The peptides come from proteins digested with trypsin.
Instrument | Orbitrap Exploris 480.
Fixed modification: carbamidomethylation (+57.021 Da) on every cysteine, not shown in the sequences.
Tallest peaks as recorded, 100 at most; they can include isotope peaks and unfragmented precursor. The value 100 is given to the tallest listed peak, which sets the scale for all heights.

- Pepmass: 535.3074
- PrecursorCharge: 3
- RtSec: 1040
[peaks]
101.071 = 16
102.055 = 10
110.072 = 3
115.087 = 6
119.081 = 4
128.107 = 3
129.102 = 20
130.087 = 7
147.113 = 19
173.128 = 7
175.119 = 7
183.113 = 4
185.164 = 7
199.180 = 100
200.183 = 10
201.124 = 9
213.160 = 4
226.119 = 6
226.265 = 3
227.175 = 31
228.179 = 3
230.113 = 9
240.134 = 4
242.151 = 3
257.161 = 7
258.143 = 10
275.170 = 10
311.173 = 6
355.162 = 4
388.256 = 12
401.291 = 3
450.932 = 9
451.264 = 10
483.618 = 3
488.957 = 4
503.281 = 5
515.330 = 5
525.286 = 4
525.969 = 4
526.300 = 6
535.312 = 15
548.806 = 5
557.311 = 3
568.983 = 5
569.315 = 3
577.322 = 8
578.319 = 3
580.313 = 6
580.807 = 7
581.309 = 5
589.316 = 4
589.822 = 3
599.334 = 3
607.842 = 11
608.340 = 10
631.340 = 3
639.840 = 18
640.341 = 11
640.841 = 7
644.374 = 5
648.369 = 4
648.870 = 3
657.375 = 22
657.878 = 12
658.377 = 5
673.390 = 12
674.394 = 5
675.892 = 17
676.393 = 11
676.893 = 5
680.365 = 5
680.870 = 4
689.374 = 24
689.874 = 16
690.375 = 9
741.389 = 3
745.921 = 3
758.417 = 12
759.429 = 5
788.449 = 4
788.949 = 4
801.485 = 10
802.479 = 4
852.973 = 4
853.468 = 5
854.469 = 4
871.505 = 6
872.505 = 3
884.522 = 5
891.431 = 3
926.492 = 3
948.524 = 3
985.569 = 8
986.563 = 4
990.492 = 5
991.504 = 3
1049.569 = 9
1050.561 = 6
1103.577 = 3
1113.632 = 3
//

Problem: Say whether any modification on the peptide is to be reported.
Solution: Yes, it is modified: oxidation on M7.

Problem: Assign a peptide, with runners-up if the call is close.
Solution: LIVTQTM[+15.9949]KGLDIQK (prob. 0.99)

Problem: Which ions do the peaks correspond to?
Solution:
101.071,Imm-Q
129.102,y(1)-H2O
130.087,y(1)-NH3
147.113,y(1)
173.128,internal VT-CO
183.113,internal VT-H2O
185.164,internal IV-CO
199.180,a(2)
200.183,a(2) isotope
201.124,internal VT
213.160,internal IV
227.175,b(2)
228.179,b(2) isotope
230.113,internal TQ
242.151,internal IQ
257.161,y(2)-H2O
258.143,y(2)-NH3
275.170,y(2)
388.256,y(3)
503.281,y(4)
525.286,y(9)^2
535.312,p^3
580.313,y(10)-H2O^2
580.807,y(10)-NH3^2
581.309,y(10)-NH3^2 isotope
589.316,y(10)^2
589.822,y(10)^2 isotope
599.334,y(5)-NH3
607.842,y(11)-CH4SO^2
608.340,y(11)-CH4SO^2 isotope
639.840,y(11)^2
640.341,y(11)^2 isotope
640.841,y(11)^2 2nd isotope
657.375,y(12)-CH4SO^2
657.878,y(12)-CH4SO^2 isotope
658.377,y(12)-CH4SO^2 2nd isotope
673.390,y(6)
674.394,y(6) isotope
680.365,y(12)-H2O^2
680.870,y(12)-H2O^2 isotope
689.374,y(12)^2
689.874,y(12)^2 isotope
690.375,y(12)^2 2nd isotope
745.921,y(13)^2
801.485,y(7)
884.522,y(8)-CH4SO
948.524,y(8)
985.569,y(9)-CH4SO
986.563,y(9)-CH4SO isotope
1049.569,y(9)
1113.632,y(10)-CH4SO

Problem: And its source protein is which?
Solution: Beta-lactoglobulin (LGB, P02754, Bos taurus), residues 17 to 30.